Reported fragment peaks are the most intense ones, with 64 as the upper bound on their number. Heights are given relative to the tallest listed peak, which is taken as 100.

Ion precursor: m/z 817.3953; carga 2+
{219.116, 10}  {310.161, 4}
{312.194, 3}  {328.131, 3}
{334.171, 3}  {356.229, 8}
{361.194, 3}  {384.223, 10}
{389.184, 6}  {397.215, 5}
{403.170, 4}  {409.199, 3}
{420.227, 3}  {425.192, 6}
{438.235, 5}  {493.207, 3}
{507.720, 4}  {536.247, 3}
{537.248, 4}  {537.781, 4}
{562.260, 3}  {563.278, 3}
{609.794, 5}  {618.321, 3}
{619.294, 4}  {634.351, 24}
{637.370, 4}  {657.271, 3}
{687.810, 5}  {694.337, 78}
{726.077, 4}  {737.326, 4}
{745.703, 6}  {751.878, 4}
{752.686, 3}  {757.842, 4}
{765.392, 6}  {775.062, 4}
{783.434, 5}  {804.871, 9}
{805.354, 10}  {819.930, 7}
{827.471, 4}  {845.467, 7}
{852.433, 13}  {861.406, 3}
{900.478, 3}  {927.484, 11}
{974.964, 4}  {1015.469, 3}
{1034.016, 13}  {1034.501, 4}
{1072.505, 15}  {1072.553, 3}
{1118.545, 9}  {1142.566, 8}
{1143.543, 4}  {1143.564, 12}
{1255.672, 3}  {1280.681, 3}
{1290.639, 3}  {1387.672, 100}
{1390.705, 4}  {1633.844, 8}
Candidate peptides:
1) M[Oxidation]VPFAGYSMPVQYK: 99%
Modified residues: oxidation on M1 | Precursor mass error: +4.9 ppm | Intensity explained: 51% | Cleavages seen: 9 of 13 | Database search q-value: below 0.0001 | Protein match: aminomethyltransferase (gcvT, A0A0H3CD57) | Protein positions: 27-40 | Taxon: Caulobacter vibrioides | Neutral mass: 1632.776 Da | Residues whose order the peaks leave open: M1-V2, P10-V11, Q12-K14
Peak identities: 219.116 a(2) | 438.235 y(3) | 536.247 internal-PFAGY | 562.260 b(5) | 563.278 y(10)-H2O++ | 619.294 b(6) | 634.351 y(5) | 694.337 y(12)++ | 765.392 y(6) | 852.433 y(7) | 1072.505 y(9) | 1143.543 y(10) | 1290.639 y(11) | 1387.672 y(12)

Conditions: The sample material stems from Caulobacter vibrioides NA1000. The protein sample was treated with trypsin for digestion. The peptides were measured on timsTOF Pro.